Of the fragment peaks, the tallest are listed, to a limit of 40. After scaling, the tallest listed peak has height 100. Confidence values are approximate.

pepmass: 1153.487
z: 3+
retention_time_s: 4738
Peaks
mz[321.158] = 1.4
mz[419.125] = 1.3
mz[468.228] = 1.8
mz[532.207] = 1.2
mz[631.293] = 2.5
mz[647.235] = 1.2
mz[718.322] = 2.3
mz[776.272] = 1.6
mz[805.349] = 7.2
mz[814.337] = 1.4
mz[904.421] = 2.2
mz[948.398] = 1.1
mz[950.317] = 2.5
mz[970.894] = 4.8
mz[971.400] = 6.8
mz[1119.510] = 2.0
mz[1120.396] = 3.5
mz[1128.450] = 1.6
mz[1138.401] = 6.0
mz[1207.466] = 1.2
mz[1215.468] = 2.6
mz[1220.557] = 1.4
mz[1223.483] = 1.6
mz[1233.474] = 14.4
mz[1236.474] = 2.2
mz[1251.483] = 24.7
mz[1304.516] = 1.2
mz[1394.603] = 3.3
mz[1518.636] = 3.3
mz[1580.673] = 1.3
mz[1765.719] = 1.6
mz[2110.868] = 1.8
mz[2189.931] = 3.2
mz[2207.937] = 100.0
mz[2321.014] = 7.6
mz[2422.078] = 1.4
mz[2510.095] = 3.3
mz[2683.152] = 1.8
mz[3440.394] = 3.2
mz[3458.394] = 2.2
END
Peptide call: C[Propionamide]EDIDEC[Propionamide]STIPGIC[Propionamide]EGGEC[Propionamide]TNTVSSYFC[Propionamide]K
Reliability: 0.99
Elemental formula: C141H220N36O55S5
Calculated monoisotopic mass: 3457.4128 Da
Share of listed intensity explained: 92%
Bond coverage: 20 of 28
Protein match: Fibrillin-1 (FBN1, P35555)
Location: 286-314
Species: Homo sapiens
Order not shown by the fragments: C1-D3, G12-I13, C14-G16, G17-E18, N21-T22, C28-K29
What each peak is:
321.16,y2 +C[Propionamide]K
468.23,y3 +F
631.29,y4 +Y
718.32,y5 +S
805.35,y6 +S
904.42,y7 +V
1119.51,y9 +NT
1220.56,y10 +T
1394.60,y11 +C[Propionamide]
1580.67,y13 +GE
970.89,y16²⁺ +C[Propionamide]EG
2110.87,y18 +GI
2207.94,y19 +P
2321.01,y20 +I
2422.08,y21 +T
2683.15,y23 +C[Propionamide]S
419.13,b3 +C[Propionamide]ED
532.21,b4 +I
647.24,b5 +D
776.27,b6 +E
950.32,b7 +C[Propionamide]
1138.40,b9 +ST
1251.48,b10 +I
1518.64,b13 +PGI
2189.93,y19-H2O
1120.40,b9-H2O
1233.47,b10-H2O
1223.48,a10
3458.39,precursor
971.40,y16²⁺+i

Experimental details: Taxon: Homo sapiens. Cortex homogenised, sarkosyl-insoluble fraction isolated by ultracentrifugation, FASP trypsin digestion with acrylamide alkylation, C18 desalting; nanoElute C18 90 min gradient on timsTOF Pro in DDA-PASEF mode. Conditions of this sample: material: cerebral cortex; clinical group: Alzheimer disease; extract: sarkosyl-insoluble fraction. The digest was prepared with trypsin. The measurements were made on timsTOF Pro.